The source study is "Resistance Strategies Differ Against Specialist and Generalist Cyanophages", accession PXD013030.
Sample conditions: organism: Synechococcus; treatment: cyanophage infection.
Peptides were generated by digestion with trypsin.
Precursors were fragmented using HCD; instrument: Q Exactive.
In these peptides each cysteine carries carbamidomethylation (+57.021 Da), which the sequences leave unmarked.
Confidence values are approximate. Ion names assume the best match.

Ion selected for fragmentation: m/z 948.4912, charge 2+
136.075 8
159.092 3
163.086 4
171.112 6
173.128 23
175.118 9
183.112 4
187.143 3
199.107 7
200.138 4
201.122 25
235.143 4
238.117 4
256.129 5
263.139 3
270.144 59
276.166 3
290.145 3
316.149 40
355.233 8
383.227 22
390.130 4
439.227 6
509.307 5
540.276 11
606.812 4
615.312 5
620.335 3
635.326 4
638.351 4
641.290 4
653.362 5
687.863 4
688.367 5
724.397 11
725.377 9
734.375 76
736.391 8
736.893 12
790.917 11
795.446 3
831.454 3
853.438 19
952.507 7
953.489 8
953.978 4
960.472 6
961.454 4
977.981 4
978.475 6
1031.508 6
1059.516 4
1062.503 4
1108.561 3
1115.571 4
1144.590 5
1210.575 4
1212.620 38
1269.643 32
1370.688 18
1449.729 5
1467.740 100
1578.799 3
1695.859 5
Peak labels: y1 +R at 175.118, y2 +T at 276.166, y3 +Y at 439.227, y4 +T at 540.276, y5 +L at 653.362, y6 +A at 724.397, y7 +E at 853.438, y8 +V at 952.507, y9 +Y at 1115.571, y10 +P at 1212.620, y10^2+ at 606.812, y11 +G at 1269.643, y11^2+ at 635.326, y12 +T at 1370.688, y13 +P at 1467.740, y13^2+ at 734.375, y14^2+ +L at 790.917, y15 +S(+27.99) at 1695.859, b2 +SL at 201.122, b3 +S(+27.99) at 316.149, y13-18 at 1449.729, b2-18 at 183.112, a2 at 173.128, internal PT-28 at 171.112, internal PT at 199.107, internal YV-28 at 235.143, internal PTG-18 at 238.117, internal PTG at 256.129, internal YV at 263.139, internal PTGPYV at 615.312, Imm-Y at 136.075
Proposed peptide: SLS(+27.99)LPTGPYVEALTYTR [0.90]
Mass error: +0.1 ppm
Backbone bonds with an ion: 15 of 16
Neutral mass: 1894.968 Da
Order taken from the database: S1-L2